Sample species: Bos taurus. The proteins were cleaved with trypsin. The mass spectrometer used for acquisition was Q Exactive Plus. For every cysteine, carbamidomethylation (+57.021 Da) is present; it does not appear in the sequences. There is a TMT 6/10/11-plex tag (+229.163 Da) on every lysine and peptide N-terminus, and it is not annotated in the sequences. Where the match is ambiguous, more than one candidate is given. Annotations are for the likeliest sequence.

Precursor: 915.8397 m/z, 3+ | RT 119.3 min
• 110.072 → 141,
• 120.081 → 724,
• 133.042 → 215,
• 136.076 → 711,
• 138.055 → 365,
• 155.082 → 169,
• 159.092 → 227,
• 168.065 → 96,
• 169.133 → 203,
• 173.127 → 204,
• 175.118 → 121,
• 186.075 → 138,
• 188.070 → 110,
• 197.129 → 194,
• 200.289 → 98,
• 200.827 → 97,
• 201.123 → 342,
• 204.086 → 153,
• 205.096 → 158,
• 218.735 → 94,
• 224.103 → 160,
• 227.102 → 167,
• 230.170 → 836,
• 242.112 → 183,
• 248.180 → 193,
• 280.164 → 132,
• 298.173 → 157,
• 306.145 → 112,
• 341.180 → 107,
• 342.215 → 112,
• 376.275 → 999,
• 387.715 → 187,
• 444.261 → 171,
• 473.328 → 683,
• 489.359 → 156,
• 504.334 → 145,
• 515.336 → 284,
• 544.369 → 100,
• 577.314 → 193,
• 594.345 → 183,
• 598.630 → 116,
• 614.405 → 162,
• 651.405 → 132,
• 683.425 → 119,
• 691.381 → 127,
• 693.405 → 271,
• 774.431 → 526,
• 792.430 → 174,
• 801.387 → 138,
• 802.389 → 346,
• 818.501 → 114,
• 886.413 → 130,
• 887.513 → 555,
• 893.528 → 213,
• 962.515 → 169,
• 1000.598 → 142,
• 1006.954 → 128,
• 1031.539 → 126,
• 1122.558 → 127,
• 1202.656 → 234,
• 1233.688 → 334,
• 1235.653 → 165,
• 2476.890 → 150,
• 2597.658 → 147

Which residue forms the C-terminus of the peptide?
K, lysine.

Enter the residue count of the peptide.
Its length is 20 residues.

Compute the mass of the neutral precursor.
Subtract 1.00728 from the m/z and multiply the result by 3: 2744.497 Da.

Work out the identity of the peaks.
376.28 [y1], 230.17 [tag ion], 120.08 [imm. F], 136.08 [imm. Y], 887.51 [b6], 774.43 [b5], 1233.69 [y9], 515.34 [b3], 693.41 [y3], 1202.66 [b9], 159.09 [imm. W], 133.04 [imm. C(cam)], 893.53 [y5], 577.31 [y2-NH3], 242.11 [internal PGS], 594.35 [y2], 614.41 [b4], 224.10 [internal PGS-H2O], 1000.60 [b7], 341.18 [internal PGSV]

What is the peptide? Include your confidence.
ATLVCLISDFYPGSVTVVW[Dioxidation]K (prob. 0.90)

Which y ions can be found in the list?
y1, y2, y3, y5 and y9.

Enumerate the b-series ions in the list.
b3, b4, b5, b6, b7 and b9.

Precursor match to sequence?
The deviation from the calculated m/z of 915.8361 is +3.9 ppm.

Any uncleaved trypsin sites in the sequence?
It has none.